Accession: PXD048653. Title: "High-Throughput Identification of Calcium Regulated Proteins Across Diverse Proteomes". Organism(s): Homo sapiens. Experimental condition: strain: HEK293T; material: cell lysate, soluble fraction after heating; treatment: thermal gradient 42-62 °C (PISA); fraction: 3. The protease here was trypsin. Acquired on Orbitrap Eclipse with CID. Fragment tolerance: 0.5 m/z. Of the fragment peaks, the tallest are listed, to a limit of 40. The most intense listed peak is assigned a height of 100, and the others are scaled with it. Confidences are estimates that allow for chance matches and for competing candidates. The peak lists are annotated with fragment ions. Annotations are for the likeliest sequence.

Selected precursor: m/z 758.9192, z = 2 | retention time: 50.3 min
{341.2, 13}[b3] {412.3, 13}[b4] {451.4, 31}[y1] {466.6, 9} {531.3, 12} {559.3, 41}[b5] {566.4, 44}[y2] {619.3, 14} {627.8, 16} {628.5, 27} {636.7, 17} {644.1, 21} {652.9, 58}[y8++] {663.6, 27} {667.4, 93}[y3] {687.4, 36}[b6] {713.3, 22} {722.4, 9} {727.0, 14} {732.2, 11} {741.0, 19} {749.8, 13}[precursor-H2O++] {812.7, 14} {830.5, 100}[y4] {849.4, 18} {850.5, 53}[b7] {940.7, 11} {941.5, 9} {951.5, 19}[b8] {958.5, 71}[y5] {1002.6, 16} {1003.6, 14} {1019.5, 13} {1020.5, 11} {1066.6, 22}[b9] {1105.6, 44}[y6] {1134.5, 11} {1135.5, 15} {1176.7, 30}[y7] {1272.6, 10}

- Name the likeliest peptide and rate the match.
  LVQAFQYTDK(+304.21)
Assignment confidence: near certain

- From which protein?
  Peroxiredoxin-4 (PRDX4, Q13162), residues 231 to 240.